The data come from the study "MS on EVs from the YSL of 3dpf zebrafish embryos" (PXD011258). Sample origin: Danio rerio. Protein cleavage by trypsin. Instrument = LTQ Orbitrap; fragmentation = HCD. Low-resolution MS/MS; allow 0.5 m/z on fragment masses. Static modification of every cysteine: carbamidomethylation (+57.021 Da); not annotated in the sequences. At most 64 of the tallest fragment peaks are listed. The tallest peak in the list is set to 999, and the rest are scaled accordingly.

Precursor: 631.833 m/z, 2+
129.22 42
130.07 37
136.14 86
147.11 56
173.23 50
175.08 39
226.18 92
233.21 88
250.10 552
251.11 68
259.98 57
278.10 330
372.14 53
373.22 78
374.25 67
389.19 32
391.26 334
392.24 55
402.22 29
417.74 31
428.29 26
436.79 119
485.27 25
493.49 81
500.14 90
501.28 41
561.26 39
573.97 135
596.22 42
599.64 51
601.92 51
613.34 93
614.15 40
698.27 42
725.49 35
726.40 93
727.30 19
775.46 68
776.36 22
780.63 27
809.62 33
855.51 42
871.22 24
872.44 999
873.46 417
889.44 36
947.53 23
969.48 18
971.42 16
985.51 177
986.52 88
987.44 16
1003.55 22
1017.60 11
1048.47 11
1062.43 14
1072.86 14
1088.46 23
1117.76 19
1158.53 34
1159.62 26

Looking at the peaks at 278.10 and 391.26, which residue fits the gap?
The spacing of 113.16 matches leucine or isoleucine (L/I), whose residue mass is 113.08.

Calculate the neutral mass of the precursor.
1261.651 Da, which is the difference m/z − 1.00728 multiplied by 2.

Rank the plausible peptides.
NYLPNCQLIK (prob. 0.99)

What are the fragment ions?
147.11 -> y1, 501.28 -> y4, 775.46 -> y6, 872.44 -> y7, 436.79 -> y7^2+, 985.51 -> y8, 493.49 -> y8^2+, 278.10 -> b2, 391.26 -> b3, 1003.55 -> b8, 855.51 -> y7-NH3, 250.10 -> a2, 136.14 -> Imm-Y, 392.24 -> b3 M+1, 776.36 -> y6 M+1, 873.46 -> y7 M+1, 986.52 -> y8 M+1

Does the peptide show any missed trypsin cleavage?
The peptide contains none.